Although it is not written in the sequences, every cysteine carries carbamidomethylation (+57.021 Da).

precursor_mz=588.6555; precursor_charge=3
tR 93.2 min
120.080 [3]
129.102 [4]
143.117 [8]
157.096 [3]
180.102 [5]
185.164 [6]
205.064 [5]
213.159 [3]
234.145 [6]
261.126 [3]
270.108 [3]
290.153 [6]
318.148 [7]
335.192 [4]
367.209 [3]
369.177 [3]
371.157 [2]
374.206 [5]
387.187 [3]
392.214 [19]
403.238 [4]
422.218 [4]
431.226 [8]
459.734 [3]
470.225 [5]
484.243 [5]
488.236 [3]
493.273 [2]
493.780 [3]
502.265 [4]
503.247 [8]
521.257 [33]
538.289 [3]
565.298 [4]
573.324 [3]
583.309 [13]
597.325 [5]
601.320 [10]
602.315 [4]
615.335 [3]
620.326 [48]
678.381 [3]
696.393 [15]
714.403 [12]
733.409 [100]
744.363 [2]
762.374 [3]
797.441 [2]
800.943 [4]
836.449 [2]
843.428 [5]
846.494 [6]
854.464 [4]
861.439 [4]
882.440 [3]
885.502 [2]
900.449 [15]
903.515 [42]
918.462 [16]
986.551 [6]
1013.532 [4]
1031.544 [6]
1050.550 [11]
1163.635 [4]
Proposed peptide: VGTETLLM[Oxidation]GILVEGTSK (secure, 99%)
Modified residues: oxidation on M8
Elemental formula: C76H134N18O27S
Calculated monoisotopic mass: 1762.9387 Da
Error: +3.4 ppm
Explained intensity: 83%
Backbone bonds with an ion: 13 of 16
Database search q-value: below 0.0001
Source protein: Clp R domain-containing protein (KIW84_013161, A0A9D5BJM7)
Location: 120-136
Taxon: Pisum sativum
Observed mass: 1762.945 Da
Annotation: [(129.102, "a2"), (157.096, "b2"), (185.164, "internal LV-CO"), (205.064, "internal M[Oxidation]G"), (213.159, "internal LV"), (234.145, "y2"), (261.126, "internal LM[Oxidation]"), (318.148, "internal LM[Oxidation]G"), (335.192, "y3"), (367.209, "y7²⁺"), (369.177, "b4-H2O"), (374.206, "y4-H2O"), (387.187, "b4"), (392.214, "y4"), (470.225, "b5-H2O"), (488.236, "b5"), (503.247, "y5-H2O"), (521.257, "y5"), (573.324, "a6"), (583.309, "b6-H2O"), (601.320, "b6"), (602.315, "y6-H2O"), (620.326, "y6"), (696.393, "b7-H2O"), (714.403, "b7"), (733.409, "y7"), (797.441, "b8-CH4SO"), (843.428, "b8-H2O"), (846.494, "y8"), (854.464, "b9-CH4SO"), (861.439, "b8"), (885.502, "y9-H2O"), (900.449, "b9-H2O"), (903.515, "y9"), (918.462, "b9"), (986.551, "y10-CH4SO"), (1013.532, "b10-H2O"), (1031.544, "b10"), (1050.550, "y10"), (1163.635, "y11")]

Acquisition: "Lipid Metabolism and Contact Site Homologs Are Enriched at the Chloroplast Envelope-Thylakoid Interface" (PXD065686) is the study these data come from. Material from Lathyrus oleraceus was analysed. Sample conditions: material: chloroplast membrane fraction; extract: sucrose gradient membrane fraction, in-gel tryptic digest. The digestion used trypsin. The instrument used was Orbitrap Eclipse.